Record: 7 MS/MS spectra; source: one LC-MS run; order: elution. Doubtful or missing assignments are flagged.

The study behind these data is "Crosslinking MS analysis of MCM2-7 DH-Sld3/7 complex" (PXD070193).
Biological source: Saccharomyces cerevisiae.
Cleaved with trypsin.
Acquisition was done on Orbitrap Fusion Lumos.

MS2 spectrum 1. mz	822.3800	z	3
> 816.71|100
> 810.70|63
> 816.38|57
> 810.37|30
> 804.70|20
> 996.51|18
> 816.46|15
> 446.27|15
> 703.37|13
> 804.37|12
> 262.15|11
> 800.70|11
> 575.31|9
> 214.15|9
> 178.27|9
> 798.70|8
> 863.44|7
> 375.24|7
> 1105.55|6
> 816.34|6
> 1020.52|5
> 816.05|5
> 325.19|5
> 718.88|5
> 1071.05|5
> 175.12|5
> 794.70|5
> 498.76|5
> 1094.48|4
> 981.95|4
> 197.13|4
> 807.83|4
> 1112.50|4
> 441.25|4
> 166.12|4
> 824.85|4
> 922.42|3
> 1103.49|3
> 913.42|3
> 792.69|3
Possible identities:
* QINEHSQDRVESSDIQEALSR plus an aluminium ion in place of three protons (+23.958 Da), site not determined | 0.90
Protein's organism: Saccharomyces cerevisiae
Observed mass: 2464.118 Da
Annotated peaks:
> 816.71|100 [precursor-NH3³⁺]
> 810.70|63 [?]
> 816.38|57 [precursor-H2O³⁺]
> 810.37|30 [?]
> 804.70|20 [?]
> 996.51|18 [?]
> 816.46|15 [y7]
> 446.27|15 [y4]
> 703.37|13 [y6]
> 804.37|12 [?]
> 262.15|11 [y2]
> 800.70|11 [?]
> 575.31|9 [y5]
> 214.15|9 [a2]
> 178.27|9 [?]
> 798.70|8 [?]
> 863.44|7 [?]
> 375.24|7 [y3]
> 1105.55|6 [y10]
> 816.34|6 [b14-H2O²⁺]
> 1020.52|5 [?]
> 816.05|5 [?]
> 325.19|5 [?]
> 718.88|5 [?]
> 1071.05|5 [?]
> 175.12|5 [y1]
> 794.70|5 [?]
> 498.76|5 [?]
> 1094.48|4 [?]
> 981.95|4 [y17-H2O²⁺]
> 197.13|4 [?]
> 807.83|4 [?]
> 1112.50|4 [y19²⁺]
> 441.25|4 [?]
> 166.12|4 [?]
> 824.85|4 [?]
> 922.42|3 [y16²⁺]
> 1103.49|3 [y19-H2O²⁺]
> 913.42|3 [y16-H2O²⁺]
> 792.69|3 [?]

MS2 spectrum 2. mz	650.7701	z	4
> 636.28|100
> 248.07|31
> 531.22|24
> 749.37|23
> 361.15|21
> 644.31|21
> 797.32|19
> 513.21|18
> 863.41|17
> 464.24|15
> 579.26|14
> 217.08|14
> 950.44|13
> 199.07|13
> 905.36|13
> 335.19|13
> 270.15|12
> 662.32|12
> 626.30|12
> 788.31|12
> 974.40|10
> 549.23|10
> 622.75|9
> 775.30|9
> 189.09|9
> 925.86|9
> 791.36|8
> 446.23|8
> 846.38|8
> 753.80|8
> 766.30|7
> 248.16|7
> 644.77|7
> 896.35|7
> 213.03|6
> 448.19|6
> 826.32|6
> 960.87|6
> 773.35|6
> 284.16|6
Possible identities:
* SC[+57.0215]LSTIESESSMANESNIGDESTK + an aluminium ion in place of three protons (+23.958 Da) (site open) | 0.90
Protein's organism: Saccharomyces cerevisiae
Observed mass: 2599.051 Da
Annotated peaks:
> 636.28|100 [y6]
> 248.07|31 [b2]
> 531.22|24 [b5-H2O]
> 749.37|23 [y7]
> 361.15|21 [b3]
> 644.31|21 [b6-H2O]
> 797.32|19 [y15²⁺]
> 513.21|18 [?]
> 863.41|17 [y8]
> 464.24|15 [y4]
> 579.26|14 [y5]
> 217.08|14 [internal ES]
> 950.44|13 [y9]
> 199.07|13 [internal ES-H2O]
> 905.36|13 [y17²⁺]
> 335.19|13 [y3]
> 270.15|12 [?]
> 662.32|12 [b6]
> 626.30|12 [?]
> 788.31|12 [y15-H2O²⁺]
> 974.40|10 [?]
> 549.23|10 [b5]
> 622.75|9 [?]
> 775.30|9 [?]
> 189.09|9 [internal ST]
> 925.86|9 [?]
> 791.36|8 [b7]
> 446.23|8 [y4-H2O]
> 846.38|8 [y8-NH3]
> 753.80|8 [y14²⁺]
> 766.30|7 [?]
> 248.16|7 [y2]
> 644.77|7 [y12²⁺]
> 896.35|7 [y17-H2O²⁺]
> 213.03|6 [?]
> 448.19|6 [b4]
> 826.32|6 [?]
> 960.87|6 [y18-H2O²⁺]
> 773.35|6 [b7-H2O]
> 284.16|6 [?]

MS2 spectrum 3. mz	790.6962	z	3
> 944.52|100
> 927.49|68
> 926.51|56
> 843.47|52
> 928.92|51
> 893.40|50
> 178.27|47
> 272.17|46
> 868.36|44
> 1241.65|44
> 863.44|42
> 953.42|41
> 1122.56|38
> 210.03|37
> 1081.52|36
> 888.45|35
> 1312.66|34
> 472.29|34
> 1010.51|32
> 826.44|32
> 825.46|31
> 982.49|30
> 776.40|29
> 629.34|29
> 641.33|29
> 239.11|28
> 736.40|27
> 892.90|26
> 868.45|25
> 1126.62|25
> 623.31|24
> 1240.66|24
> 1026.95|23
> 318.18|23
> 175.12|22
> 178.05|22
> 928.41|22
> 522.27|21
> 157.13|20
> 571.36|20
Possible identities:
* VAFFK[+42.0106]C[+57.0215]NVC[+57.0215]DHTM[+15.9949]AVEIDR | 0.40
Observed mass: 2369.067 Da
Annotated peaks:
> 944.52|100 [?]
> 927.49|68 [?]
> 926.51|56 [?]
> 843.47|52 [?]
> 928.92|51 [?]
> 893.40|50 [?]
> 178.27|47 [?]
> 272.17|46 [?]
> 868.36|44 [y14²⁺]
> 1241.65|44 [?]
> 863.44|42 [?]
> 953.42|41 [y15²⁺]
> 1122.56|38 [?]
> 210.03|37 [?]
> 1081.52|36 [?]
> 888.45|35 [?]
> 1312.66|34 [?]
> 472.29|34 [?]
> 1010.51|32 [?]
> 826.44|32 [?]
> 825.46|31 [?]
> 982.49|30 [?]
> 776.40|29 [?]
> 629.34|29 [?]
> 641.33|29 [?]
> 239.11|28 [?]
> 736.40|27 [?]
> 892.90|26 [?]
> 868.45|25 [?]
> 1126.62|25 [?]
> 623.31|24 [?]
> 1240.66|24 [?]
> 1026.95|23 [y16²⁺]
> 318.18|23 [b3]
> 175.12|22 [y1]
> 178.05|22 [?]
> 928.41|22 [?]
> 522.27|21 [?]
> 157.13|20 [?]
> 571.36|20 [?]

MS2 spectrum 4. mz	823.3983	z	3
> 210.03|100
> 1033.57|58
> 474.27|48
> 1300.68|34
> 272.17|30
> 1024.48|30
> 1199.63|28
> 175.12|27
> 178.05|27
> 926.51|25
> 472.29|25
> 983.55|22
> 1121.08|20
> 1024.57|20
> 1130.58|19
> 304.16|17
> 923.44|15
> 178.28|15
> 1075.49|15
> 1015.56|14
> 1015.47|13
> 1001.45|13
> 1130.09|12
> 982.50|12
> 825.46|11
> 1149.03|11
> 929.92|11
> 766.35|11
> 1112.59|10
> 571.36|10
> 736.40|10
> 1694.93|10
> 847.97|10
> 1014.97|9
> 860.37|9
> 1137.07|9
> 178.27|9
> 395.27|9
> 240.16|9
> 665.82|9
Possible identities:
* HTTSITINNFN[+0.9840]SITGNT[+79.9663]VSLPR | 0.80
* HTTSITINNFNSITGNT[+79.9663]VSLPR selected as M+1 | 0.05
Protein's organism: Saccharomyces cerevisiae
Observed mass: 2467.173 Da
Annotated peaks (first sequence):
> 210.03|100 [?]
> 1033.57|58 [?]
> 474.27|48 [?]
> 1300.68|34 [?]
> 272.17|30 [y2]
> 1024.48|30 [y9]
> 1199.63|28 [?]
> 175.12|27 [y1]
> 178.05|27 [?]
> 926.51|25 [y9-H3PO4]
> 472.29|25 [y4]
> 983.55|22 [?]
> 1121.08|20 [?]
> 1024.57|20 [?]
> 1130.58|19 [?]
> 304.16|17 [?]
> 923.44|15 [y8]
> 178.28|15 [?]
> 1075.49|15 [?]
> 1015.56|14 [?]
> 1015.47|13 [?]
> 1001.45|13 [?]
> 1130.09|12 [?]
> 982.50|12 [b9]
> 825.46|11 [y8-H3PO4]
> 1149.03|11 [?]
> 929.92|11 [?]
> 766.35|11 [?]
> 1112.59|10 [?]
> 571.36|10 [y5]
> 736.40|10 [b7-H2O]
> 1694.93|10 [?]
> 847.97|10 [?]
> 1014.97|9 [?]
> 860.37|9 [?]
> 1137.07|9 [?]
> 178.27|9 [?]
> 395.27|9 [?]
> 240.16|9 [?]
> 665.82|9 [?]

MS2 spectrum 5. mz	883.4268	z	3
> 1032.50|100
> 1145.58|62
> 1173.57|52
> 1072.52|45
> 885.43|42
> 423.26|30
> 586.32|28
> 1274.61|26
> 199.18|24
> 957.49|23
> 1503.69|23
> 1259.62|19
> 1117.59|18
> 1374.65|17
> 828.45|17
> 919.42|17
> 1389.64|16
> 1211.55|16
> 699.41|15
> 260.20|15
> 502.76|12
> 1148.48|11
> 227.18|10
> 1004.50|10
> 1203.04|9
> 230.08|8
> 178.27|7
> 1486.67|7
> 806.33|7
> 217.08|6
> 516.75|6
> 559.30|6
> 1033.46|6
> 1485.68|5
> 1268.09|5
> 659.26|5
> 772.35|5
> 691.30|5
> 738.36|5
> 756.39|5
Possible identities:
* ILDEREEFINN[+0.9840]TTDEELYYIK | 0.98
Theoretical neutral mass: 2647.2541 Da
Explained intensity: 89%
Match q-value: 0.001
Protein's organism: Saccharomyces cerevisiae
Observed mass: 2647.259 Da
Annotated peaks:
> 1032.50|100 [b8]
> 1145.58|62 [b9]
> 1173.57|52 [y9]
> 1072.52|45 [y8]
> 885.43|42 [b7]
> 423.26|30 [y3]
> 586.32|28 [y4]
> 1274.61|26 [y10]
> 199.18|24 [a2]
> 957.49|23 [y7]
> 1503.69|23 [y12]
> 1259.62|19 [b10]
> 1117.59|18 [a9]
> 1374.65|17 [b11]
> 828.45|17 [y6]
> 919.42|17 [?]
> 1389.64|16 [y11]
> 1211.55|16 [y19²⁺]
> 699.41|15 [y5]
> 260.20|15 [y2]
> 502.76|12 [?]
> 1148.48|11 [?]
> 227.18|10 [b2]
> 1004.50|10 [a8]
> 1203.04|9 [y19-NH3²⁺]
> 230.08|8 [internal NN[+0.9840]]
> 178.27|7 [?]
> 1486.67|7 [y12-NH3]
> 806.33|7 [?]
> 217.08|6 [internal N[+0.9840]T]
> 516.75|6 [b8²⁺]
> 559.30|6 [?]
> 1033.46|6 [?]
> 1485.68|5 [y12-H2O]
> 1268.09|5 [y20²⁺]
> 659.26|5 [?]
> 772.35|5 [?]
> 691.30|5 [?]
> 738.36|5 [b12²⁺]
> 756.39|5 [b6]

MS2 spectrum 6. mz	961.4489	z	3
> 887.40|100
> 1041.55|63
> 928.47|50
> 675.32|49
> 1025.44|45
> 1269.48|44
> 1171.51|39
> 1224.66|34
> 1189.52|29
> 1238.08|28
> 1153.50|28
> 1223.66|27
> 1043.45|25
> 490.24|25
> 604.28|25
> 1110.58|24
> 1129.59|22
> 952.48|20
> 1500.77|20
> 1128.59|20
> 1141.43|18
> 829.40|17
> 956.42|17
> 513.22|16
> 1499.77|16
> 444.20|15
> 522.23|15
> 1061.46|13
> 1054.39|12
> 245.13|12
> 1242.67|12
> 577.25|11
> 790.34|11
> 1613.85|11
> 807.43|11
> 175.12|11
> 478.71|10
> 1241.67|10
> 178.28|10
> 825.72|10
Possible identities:
* ISFLAC[+57.0215]HVISIGSNIGASS[+79.9663]PDANSNNR selected as M+1 | 0.99
Theoretical neutral mass: 2880.3226 Da
Explained intensity: 75%
Protein's organism: Saccharomyces cerevisiae
Observed mass: 2881.325 Da (M+1 peak)
Annotated peaks:
> 887.40|100 [y8]
> 1041.55|63 [b9]
> 928.47|50 [b8]
> 675.32|49 [y6]
> 1025.44|45 [?]
> 1269.48|44 [y12]
> 1171.51|39 [y12-H3PO4]
> 1224.66|34 [b11-H2O 13C]
> 1189.52|29 [?]
> 1238.08|28 [?]
> 1153.50|28 [?]
> 1223.66|27 [b11-H2O]
> 1043.45|25 [y10-H3PO4]
> 490.24|25 [y4]
> 604.28|25 [y5]
> 1110.58|24 [b10-H2O]
> 1129.59|22 [b10 13C]
> 952.48|20 [?]
> 1500.77|20 [b14 13C]
> 1128.59|20 [b10]
> 1141.43|18 [y10]
> 829.40|17 [b7]
> 956.42|17 [y9-H3PO4]
> 513.22|16 [?]
> 1499.77|16 [b14]
> 444.20|15 [y8²⁺]
> 522.23|15 [y10-H3PO4²⁺]
> 1061.46|13 [?]
> 1054.39|12 [y9]
> 245.13|12 [?]
> 1242.67|12 [b11 13C]
> 577.25|11 [?]
> 790.34|11 [y7]
> 1613.85|11 [?]
> 807.43|11 [?]
> 175.12|11 [y1]
> 478.71|10 [y9-H3PO4²⁺]
> 1241.67|10 [b11]
> 178.28|10 [?]
> 825.72|10 [?]

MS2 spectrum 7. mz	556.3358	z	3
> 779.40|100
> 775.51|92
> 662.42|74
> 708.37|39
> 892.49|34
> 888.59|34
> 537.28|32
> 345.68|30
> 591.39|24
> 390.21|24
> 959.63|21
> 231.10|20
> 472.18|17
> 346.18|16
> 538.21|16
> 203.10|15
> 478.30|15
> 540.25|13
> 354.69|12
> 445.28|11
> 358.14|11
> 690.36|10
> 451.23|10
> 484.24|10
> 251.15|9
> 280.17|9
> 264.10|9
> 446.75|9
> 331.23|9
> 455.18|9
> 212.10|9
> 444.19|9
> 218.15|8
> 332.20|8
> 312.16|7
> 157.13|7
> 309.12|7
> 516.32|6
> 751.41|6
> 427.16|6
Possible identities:
* HLAESK[+42.0106]AILALFLAK | 0.90
Theoretical neutral mass: 1665.9818 Da
Explained intensity: 74%
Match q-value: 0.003
Protein's organism: Saccharomyces cerevisiae
Observed mass: 1665.986 Da
Annotated peaks:
> 779.40|100 [b7]
> 775.51|92 [y7]
> 662.42|74 [y6]
> 708.37|39 [b6]
> 892.49|34 [b8]
> 888.59|34 [y8]
> 537.28|32 [?]
> 345.68|30 [b6-H2O²⁺]
> 591.39|24 [y5]
> 390.21|24 [b7²⁺]
> 959.63|21 [y9]
> 231.10|20 [?]
> 472.18|17 [?]
> 346.18|16 [b6-NH3²⁺]
> 538.21|16 [?]
> 203.10|15 [?]
> 478.30|15 [y4]
> 540.25|13 [?]
> 354.69|12 [b6²⁺]
> 445.28|11 [internal LALF]
> 358.14|11 [?]
> 690.36|10 [b6-H2O]
> 451.23|10 [b4]
> 484.24|10 [?]
> 251.15|9 [b2]
> 280.17|9 [?]
> 264.10|9 [?]
> 446.75|9 [b8²⁺]
> 331.23|9 [y3]
> 455.18|9 [?]
> 212.10|9 [?]
> 444.19|9 [?]
> 218.15|8 [y2]
> 332.20|8 [internal ALF]
> 312.16|7 [?]
> 157.13|7 [?]
> 309.12|7 [?]
> 516.32|6 [?]
> 751.41|6 [a7]
> 427.16|6 [?]